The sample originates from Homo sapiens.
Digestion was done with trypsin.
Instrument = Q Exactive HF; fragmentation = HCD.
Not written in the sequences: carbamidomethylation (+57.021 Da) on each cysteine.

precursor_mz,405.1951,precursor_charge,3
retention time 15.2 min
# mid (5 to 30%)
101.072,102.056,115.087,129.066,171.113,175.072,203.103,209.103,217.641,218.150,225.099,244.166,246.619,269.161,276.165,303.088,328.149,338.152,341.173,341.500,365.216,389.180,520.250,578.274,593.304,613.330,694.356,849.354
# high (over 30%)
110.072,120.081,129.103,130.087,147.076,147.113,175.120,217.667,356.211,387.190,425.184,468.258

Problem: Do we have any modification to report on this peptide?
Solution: No, none to report.

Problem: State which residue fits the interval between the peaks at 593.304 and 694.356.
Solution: gap=101.052; residue=threonine (T); residue mass=101.048

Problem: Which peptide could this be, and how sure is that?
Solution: SSHAHTNNFAK (firm)

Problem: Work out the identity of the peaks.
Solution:
mz,ion
147.113,y1
218.150,y2
365.216,y3
593.304,y5
694.356,y6
520.250,y9^2+
175.072,b2
849.354,b8
425.184,b8^2+
129.103,y1-H2O
130.087,y1-NH3
147.076,a2
110.072,immonium H
120.081,immonium F